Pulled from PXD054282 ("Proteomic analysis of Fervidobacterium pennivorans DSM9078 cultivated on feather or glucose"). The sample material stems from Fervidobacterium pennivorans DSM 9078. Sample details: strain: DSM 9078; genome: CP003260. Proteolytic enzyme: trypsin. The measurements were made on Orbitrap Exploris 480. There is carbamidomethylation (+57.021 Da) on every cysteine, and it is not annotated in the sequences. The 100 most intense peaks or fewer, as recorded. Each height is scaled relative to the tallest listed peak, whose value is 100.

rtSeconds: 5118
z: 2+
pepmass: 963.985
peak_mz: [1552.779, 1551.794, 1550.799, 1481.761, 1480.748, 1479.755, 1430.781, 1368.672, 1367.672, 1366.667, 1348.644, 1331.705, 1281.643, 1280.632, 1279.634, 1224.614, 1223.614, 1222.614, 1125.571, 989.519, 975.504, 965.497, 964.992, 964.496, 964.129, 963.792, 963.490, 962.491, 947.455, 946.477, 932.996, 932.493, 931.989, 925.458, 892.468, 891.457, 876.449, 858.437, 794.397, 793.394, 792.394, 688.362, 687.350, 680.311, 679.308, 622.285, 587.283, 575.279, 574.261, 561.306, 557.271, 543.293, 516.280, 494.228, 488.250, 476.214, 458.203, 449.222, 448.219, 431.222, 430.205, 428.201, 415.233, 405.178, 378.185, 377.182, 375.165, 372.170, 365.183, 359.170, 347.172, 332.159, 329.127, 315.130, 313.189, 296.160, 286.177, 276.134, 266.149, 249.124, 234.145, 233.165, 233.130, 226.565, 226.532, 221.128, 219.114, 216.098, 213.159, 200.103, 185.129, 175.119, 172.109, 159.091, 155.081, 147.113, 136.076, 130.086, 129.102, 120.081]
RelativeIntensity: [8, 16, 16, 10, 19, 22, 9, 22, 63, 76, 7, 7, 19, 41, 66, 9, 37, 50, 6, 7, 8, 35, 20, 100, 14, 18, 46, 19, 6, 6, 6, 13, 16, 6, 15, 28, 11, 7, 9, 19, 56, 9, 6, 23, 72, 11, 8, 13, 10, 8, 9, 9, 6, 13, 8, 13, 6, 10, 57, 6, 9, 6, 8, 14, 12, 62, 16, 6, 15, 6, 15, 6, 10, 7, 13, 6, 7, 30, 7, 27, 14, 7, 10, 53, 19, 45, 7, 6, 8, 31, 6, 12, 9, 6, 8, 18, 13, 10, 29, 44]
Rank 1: TFQALSGPYAVIGQEMSK
Confidence: near certain
Modifications: none | Calculated monoisotopic mass: 1925.9557 Da | Share of listed intensity explained: 68% | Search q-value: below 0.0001 | Protein: Amino acid/amide ABC transporter substrate-binding protein, HAAT family (Ferpe_0633, H9UB69) | Cleavage: one end was not made by the enzyme | Residues whose order the peaks leave open: T1-F2, Y9-A10
Fragment matches:
- y1, 147.113
- y2, 234.145
- y3, 365.183
- y4, 494.228
- y5, 622.285
- y6, 679.308
- y7, 792.394
- y8, 891.457
- y10, 1125.571
- y11, 1222.614
- y12, 1279.634
- y13, 1366.667
- y14, 1479.755
- y15, 1550.799
- b2, 249.124
- b3, 377.182
- b4, 448.219
- b5, 561.306
- y1-H2O, 129.102
- y1-NH3, 130.086
- y3-H2O, 347.172
- y4-H2O, 476.214
- y13-H2O, 1348.644
- b3-H2O, 359.170
- b4-H2O, 430.205
- b5-H2O, 543.293
- b7-H2O, 687.350
- b9-H2O, 947.455
- a2, 221.128
- int GP, 155.081
- int QA-CO, 172.109
- int AL, 185.129
- int QA, 200.103
- int VI, 213.159
- int FQ, 276.134
- int QAL, 313.189
- int GQE, 315.130
- int PYA, 332.159
- int SGPY, 405.178
- Imm-F, 120.081
- Imm-Y, 136.076
- b3 isotope, 378.185
- b4 isotope, 449.222
- y6 isotope, 680.311
- y7 isotope, 793.394
- y7 2nd isotope, 794.397
- y8 isotope, 892.468
- y11 isotope, 1223.614
- y11 2nd isotope, 1224.614
- y12 isotope, 1280.632
- y12 2nd isotope, 1281.643
- y13 isotope, 1367.672
- y13 2nd isotope, 1368.672
- y14 isotope, 1480.748
- y14 2nd isotope, 1481.761
- y15 isotope, 1551.794